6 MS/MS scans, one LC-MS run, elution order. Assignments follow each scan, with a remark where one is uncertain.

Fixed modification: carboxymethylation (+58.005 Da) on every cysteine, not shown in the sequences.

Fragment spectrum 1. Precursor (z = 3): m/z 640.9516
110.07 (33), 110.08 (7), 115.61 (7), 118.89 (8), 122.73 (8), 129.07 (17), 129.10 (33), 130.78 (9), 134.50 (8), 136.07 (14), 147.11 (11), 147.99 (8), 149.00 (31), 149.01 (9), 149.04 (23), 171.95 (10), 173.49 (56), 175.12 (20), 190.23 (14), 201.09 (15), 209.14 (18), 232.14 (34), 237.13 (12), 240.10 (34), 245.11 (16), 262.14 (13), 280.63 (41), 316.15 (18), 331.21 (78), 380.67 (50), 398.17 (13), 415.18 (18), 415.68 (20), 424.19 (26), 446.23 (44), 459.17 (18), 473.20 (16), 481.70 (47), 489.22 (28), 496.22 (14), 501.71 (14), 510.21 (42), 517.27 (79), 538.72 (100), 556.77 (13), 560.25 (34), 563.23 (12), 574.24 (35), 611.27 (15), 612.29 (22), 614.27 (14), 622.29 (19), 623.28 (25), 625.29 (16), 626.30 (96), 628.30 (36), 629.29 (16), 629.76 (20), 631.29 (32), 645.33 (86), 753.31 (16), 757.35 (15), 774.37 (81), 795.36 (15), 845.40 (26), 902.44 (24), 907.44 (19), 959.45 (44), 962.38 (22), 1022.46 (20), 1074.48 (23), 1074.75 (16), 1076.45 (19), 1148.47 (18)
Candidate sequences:
1) HVDHAAESDGGAEQADVGR, probability 99%
Theoretical neutral mass: 1919.8358 Da
Share of listed intensity explained: 62%
Observed mass: 1919.833 Da
Order not shown by the fragments: H1-V2, D3-H4
Assignments: 110.07 immonium H; 129.07 internal GA; 175.12 y1; 201.09 internal AE; 209.14 a2; 232.14 y2; 237.13 b2; 245.11 b4++; 280.63 b5++; 316.15 b6++; 331.21 y3; 380.67 b7++; 415.18 b8-H2O++; 424.19 b8++; 446.23 y4; 481.70 b9++; 489.22 b4; 510.21 b10++; 517.27 y5; 538.72 b11++; 560.25 b5; 574.24 b12++; 628.30 y6-NH3; 629.76 b13-H2O++; 631.29 b6; 645.33 y6; 757.35 y7-NH3; 774.37 y7; 845.40 y8; 902.44 y9; 959.45 y10; 962.38 b9; 1074.48 y11; 1076.45 b11

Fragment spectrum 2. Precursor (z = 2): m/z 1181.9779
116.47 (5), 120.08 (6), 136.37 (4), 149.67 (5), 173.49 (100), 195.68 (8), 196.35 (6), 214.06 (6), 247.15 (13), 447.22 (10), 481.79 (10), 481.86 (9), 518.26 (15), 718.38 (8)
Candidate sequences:
1) FVAYNEEEEEEDCSLAGQDK, probability 60%
Observed mass: 2361.941 Da
Assignments: 120.08 immonium F; 247.15 b2; 447.22 y4; 518.26 y5; 718.38 y7

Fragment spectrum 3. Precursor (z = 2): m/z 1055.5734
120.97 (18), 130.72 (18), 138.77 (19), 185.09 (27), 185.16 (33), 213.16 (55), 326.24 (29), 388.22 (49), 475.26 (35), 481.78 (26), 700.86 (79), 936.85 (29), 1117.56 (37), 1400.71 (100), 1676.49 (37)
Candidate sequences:
1) VLLSPSIPSVGQDQTLSPGSK, probability 90%
Theoretical neutral mass: 2109.1317 Da
Share of listed intensity explained: 75%
Observed mass: 2109.132 Da
Order not shown by the fragments: V1-L2, S4-I7, P8-V10, G11-L16, P18-K21
Assignments: 185.09 internal SP; 185.16 a2; 213.16 b2; 326.24 b3; 388.22 y4; 475.26 y5; 700.86 y14++; 1117.56 y11; 1400.71 y14

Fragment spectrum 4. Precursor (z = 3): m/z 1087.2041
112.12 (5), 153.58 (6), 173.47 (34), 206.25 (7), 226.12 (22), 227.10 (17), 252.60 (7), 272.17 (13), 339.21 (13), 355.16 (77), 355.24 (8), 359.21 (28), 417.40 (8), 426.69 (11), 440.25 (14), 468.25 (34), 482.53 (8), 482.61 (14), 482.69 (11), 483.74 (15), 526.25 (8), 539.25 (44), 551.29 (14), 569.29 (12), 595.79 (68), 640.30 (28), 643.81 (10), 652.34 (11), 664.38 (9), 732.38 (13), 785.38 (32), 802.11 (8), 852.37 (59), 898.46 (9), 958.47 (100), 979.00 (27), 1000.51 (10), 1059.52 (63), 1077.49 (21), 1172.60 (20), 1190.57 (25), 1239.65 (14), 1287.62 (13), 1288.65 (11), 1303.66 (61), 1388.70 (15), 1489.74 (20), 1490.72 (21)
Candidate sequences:
1) M[+15.9949]QHLNPDPQLIPEQITTDITPECLVSPR, probability 99%
Theoretical neutral mass: 3258.5901 Da
Share of listed intensity explained: 79%
Observed mass: 3258.590 Da
Order not shown by the fragments: M1-L4, P6-D7, P8-Q9, P12-I15, P21-E22, C23-V25, P27-R28
Assignments: 226.12 internal PQ; 227.10 internal PE; 272.17 y2; 339.21 internal PQL; 355.16 internal PEQ; 359.21 y3; 426.69 b7++; 440.25 y4-H2O; 468.25 internal IPEQ; 526.25 b4; 539.25 b9++; 551.29 internal PDPQL; 595.79 b10++; 640.30 b5; 643.81 b11-NH3++; 652.34 b11++; 732.38 y6; 852.37 b7; 958.47 y8; 979.00 y17++; 1059.52 y9; 1077.49 b9; 1172.60 y10; 1190.57 b10; 1239.65 b11-CH4SO; 1287.62 y11; 1303.66 b11; 1388.70 y12; 1489.74 y13

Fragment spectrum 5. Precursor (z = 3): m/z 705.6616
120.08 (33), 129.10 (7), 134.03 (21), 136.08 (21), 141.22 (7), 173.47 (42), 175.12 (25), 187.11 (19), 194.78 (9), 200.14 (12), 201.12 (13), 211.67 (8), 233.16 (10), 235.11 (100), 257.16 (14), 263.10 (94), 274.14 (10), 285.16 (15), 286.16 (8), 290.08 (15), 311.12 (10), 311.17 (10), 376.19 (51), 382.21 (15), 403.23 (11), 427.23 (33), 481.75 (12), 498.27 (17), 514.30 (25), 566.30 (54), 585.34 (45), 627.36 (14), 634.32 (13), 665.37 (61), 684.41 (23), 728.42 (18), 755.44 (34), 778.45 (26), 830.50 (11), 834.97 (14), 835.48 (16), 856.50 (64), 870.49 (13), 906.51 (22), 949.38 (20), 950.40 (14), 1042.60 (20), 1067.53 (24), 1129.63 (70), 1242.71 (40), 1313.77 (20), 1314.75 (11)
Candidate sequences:
1) QFNSIEDDVCQLVYVER, probability 99%
Theoretical neutral mass: 2113.9626 Da
Share of listed intensity explained: 23%
Observed mass: 2113.963 Da
Order not shown by the fragments: Q1-D8, V15-E16
Assignments: 120.08 immonium F; 136.08 immonium Y; 175.12 y1; 286.16 y2-H2O; 403.23 y3; 566.30 y4; 665.37 y5; 778.45 y6; 906.51 y7; 949.38 b8; 1067.53 y8

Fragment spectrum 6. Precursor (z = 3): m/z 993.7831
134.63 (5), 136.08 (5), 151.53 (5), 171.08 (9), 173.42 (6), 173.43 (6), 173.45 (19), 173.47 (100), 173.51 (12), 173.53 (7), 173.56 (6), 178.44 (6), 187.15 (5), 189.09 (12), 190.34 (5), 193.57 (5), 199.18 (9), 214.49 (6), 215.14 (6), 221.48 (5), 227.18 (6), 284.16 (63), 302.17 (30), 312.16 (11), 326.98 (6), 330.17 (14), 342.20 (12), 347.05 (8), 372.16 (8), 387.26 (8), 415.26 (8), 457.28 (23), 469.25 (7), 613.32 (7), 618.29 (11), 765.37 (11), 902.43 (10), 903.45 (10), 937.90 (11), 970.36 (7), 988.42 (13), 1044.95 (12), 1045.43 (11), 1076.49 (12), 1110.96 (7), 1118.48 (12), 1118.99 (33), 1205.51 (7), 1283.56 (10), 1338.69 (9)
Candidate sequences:
1) STLIDTLFNTNFEDYESSHFCPNVK, probability 90%
Theoretical neutral mass: 2978.3280 Da
Share of listed intensity explained: 43%
Observed mass: 2978.327 Da
Order not shown by the fragments: S1-T2, D5-L7, N9-Y15, P22-K25
Assignments: 136.08 immonium Y; 171.08 b2-H2O; 189.09 b2; 284.16 b3-H2O; 302.17 b3; 312.16 internal IDT-H2O; 330.17 internal IDT; 342.20 internal LID; 387.26 a4; 415.26 b4; 457.28 y4; 613.32 b6-H2O; 618.29 y5; 765.37 y6; 902.43 y7; 1044.95 y17++; 1076.49 y9; 1118.48 y18++; 1205.51 y10

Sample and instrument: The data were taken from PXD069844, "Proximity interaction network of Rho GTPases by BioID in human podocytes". The material is from Homo sapiens. BioID proximity labelling in immortalized human podocytes with BirA-tagged RhoA, Rac1 and Cdc42 baits. Baits cover wild-type, nucleotide-free and constitutively active forms to map interactors of each nucleotide state. Conditions of this sample: material: immortalized podocytes, streptavidin pulldown; treatment: BioID bait Rac1; genotype: wild type. Proteins were proteolysed with trypsin. The peptides were measured on Orbitrap Fusion.